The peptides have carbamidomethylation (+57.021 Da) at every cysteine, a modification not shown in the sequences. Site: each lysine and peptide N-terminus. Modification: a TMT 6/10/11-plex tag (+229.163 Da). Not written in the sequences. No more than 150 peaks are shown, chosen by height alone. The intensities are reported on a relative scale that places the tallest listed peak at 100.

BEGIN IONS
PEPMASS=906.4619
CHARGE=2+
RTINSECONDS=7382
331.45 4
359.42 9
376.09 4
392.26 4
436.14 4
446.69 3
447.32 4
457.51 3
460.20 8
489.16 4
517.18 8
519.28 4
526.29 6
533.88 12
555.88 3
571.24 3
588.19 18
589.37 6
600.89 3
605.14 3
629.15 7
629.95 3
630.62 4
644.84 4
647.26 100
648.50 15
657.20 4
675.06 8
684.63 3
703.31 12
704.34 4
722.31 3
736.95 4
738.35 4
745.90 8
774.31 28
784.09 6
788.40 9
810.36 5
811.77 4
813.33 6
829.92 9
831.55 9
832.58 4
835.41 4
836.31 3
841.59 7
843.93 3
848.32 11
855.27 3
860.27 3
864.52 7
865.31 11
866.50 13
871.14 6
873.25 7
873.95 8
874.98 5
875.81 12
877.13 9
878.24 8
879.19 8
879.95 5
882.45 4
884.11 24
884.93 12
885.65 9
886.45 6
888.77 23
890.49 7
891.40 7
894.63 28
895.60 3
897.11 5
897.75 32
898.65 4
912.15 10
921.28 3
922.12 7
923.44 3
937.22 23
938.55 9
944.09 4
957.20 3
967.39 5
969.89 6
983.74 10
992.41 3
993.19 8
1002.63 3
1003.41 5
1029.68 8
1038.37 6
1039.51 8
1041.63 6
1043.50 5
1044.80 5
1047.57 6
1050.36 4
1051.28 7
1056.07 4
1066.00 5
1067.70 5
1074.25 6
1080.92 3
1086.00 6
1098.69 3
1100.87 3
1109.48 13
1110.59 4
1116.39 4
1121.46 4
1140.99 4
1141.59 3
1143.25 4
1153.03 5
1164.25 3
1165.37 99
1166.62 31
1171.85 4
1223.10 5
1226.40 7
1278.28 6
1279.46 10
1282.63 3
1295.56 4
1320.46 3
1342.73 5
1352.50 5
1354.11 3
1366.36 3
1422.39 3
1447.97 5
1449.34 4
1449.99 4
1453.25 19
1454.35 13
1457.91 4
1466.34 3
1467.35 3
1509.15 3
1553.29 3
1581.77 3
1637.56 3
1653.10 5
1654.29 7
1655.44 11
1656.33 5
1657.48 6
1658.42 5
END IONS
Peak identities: 647.26 [y6] | 1038.37 [y9] | 1109.48 [y10] | 1295.56 [y11] | 1352.50 [y12] | 460.20 [b2] | 517.18 [b3] | 703.31 [b4] | 774.31 [b5] | 937.22 [b6] | 1050.36 [b7] | 1165.37 [b8] | 489.16 [a3] | 897.75 [prec-H2O^2+] | 704.34 [b4 iso1] | 1110.59 [y10 iso1]
Possible identities:
* ETGWAYLDLSTNGR | 99%
Mods: only the fixed ones
Error: +2.2 ppm
Intensity explained: 29%
Cleavages seen: 7 of 13
Taxon: Mus musculus
Observed mass: 1810.909 Da
Residues the ladder does not order: E1-T2, L9-R14

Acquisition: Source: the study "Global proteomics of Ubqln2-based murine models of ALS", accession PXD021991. Organisms in this study: Homo sapiens and Mus musculus. Conditions of this sample: material: hippocampus; tmt channels: Ubqln2 knockout and wild type littermates mixed; method: TMT10-plex SPS-MS3, Orbitrap Fusion; fraction: 7. The proteins underwent trypsin digestion. MS2 fragmentation method: CID. Fragments were measured at unit resolution, so match them within 0.5 m/z.